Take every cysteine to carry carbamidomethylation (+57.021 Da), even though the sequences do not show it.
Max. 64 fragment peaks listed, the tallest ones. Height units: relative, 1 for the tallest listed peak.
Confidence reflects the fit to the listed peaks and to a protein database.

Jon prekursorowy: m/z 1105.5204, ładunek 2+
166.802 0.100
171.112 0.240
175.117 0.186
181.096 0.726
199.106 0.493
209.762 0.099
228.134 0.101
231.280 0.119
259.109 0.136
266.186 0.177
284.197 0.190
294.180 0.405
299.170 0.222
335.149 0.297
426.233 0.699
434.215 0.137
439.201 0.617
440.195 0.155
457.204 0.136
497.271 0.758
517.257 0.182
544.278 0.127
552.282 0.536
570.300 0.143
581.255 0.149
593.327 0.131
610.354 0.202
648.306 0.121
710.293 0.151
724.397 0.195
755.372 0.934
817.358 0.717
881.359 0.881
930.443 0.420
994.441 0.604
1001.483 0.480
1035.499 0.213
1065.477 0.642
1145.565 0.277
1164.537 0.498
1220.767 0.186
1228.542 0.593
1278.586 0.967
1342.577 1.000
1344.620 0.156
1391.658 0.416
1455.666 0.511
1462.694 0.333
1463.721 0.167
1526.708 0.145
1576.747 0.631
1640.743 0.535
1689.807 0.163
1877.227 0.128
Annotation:
175.12,y1
335.15,y2
434.22,y3
581.26,y4
710.29,y5
881.36,y7
994.44,y8
1065.48,y9
1228.54,y10
1342.58,y11
1455.67,y12
1526.71,y13
1640.74,y14
259.11,b2
457.20,b4
570.30,b5
755.37,b7
1145.57,b10
517.26,y4-CH4SO
817.36,y7-CH4SO
930.44,y8-CH4SO
1001.48,y9-CH4SO
1164.54,y10-CH4SO
1278.59,y11-CH4SO
1576.75,y14-CH4SO
439.20,b4-H2O
552.28,b5-H2O
171.11,internal-LG
181.10,internal-PT-H2O
199.11,internal-PT
228.13,internal-IN
299.17,internal-INA
426.23,internal-PTIN
497.27,internal-PTINA
610.35,internal-PTINAI
Candidates, best first:
- [Formyl]-MVPTINAINYALGNEM[Oxidation]VCR | high
Molecular formula: C93H152N26O30S3
Mass error: -3.0 ppm
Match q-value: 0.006
Protein: RPE-retinal G protein-coupled receptor (RGR, P47804)
Protein positions: 256-274
Taxon: Homo sapiens

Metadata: The sample originates from Homo sapiens. The protease here was trypsin. The measurements were made on Orbitrap Fusion Lumos.